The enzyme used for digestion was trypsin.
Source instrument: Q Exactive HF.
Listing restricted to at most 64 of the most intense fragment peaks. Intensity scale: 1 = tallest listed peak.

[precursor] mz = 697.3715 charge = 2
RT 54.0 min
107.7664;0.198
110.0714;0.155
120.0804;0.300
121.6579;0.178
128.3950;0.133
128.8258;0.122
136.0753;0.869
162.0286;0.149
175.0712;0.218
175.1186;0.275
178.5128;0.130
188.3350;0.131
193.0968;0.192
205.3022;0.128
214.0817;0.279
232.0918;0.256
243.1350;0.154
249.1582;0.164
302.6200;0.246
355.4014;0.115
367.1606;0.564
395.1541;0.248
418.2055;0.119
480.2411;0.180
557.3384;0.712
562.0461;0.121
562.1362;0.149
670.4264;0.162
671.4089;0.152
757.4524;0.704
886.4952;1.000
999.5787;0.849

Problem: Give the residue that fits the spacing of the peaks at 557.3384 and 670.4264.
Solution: The gap amounts to 113.0880; the matching residue is leucine or isoleucine (L/I) at residue mass 113.0841.

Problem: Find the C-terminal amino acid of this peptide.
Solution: R, arginine.

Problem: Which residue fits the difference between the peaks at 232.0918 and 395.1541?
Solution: Measured gap 163.0623 versus residue mass 163.0633: a match to tyrosine (Y).

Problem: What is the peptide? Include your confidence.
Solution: SSGYIESLPVSVR 99%

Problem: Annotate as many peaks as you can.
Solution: y_1+ 175.1186, y_5+ 557.3384, y_6+ 670.4264, y_7+ 757.4524, y_8+ 886.4952, y_9+ 999.5787, b_2+ 175.0712, b_3+ 232.0918, b_4+ 395.1541, b_3-H2O+ 214.0817, a_4+ 367.1606, int(IE) 243.1350, Imm-Y 136.0753